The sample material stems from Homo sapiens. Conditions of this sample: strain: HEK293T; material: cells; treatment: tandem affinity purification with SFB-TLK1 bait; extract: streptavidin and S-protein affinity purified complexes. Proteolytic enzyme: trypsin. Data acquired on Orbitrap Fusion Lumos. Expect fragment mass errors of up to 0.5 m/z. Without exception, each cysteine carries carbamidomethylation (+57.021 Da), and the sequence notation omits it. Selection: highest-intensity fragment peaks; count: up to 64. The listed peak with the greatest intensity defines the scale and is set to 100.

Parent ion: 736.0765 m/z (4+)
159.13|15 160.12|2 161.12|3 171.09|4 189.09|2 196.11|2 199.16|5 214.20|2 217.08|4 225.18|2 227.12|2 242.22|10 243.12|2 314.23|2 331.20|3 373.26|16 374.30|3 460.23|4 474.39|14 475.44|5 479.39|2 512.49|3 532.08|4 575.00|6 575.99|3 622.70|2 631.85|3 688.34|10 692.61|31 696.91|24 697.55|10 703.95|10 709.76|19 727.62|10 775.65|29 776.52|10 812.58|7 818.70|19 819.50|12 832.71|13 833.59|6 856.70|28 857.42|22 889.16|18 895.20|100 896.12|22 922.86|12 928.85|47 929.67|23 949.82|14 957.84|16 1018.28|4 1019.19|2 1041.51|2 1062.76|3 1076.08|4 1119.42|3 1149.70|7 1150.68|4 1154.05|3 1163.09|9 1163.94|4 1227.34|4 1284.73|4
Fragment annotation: 159.13 b2; 242.22 b3-H2O; 373.26 y3; 474.39 y4; 475.44 y4 13C; 631.85 y11²⁺; 688.34 b7-NH3; 703.95 y13²⁺; 775.65 y22³⁺; 818.70 y23³⁺; 832.71 y16²⁺; 857.42 b25³⁺; 895.20 y25³⁺; 928.85 y26³⁺; 949.82 y18²⁺; 957.84 y27³⁺; 1018.28 y19²⁺; 1119.42 y21²⁺; 1149.70 y10; 1150.68 y10 13C; 1227.34 y23²⁺; 1284.73 y24²⁺
Possible peptides:
1) ASTNN(+0.98)ESSN(+0.98)HSFGSLGSLSDKESETPEK (prob. 0.35)
2) ASTN(+0.98)N(+0.98)ESSNHSFGSLGSLSDKESETPEK (prob. 0.10)
3) ASTN(+0.98)NESSN(+0.98)HSFGSLGSLSDKESETPEK (prob. 0.10)
Too few site-determining ions to place the modification firmly.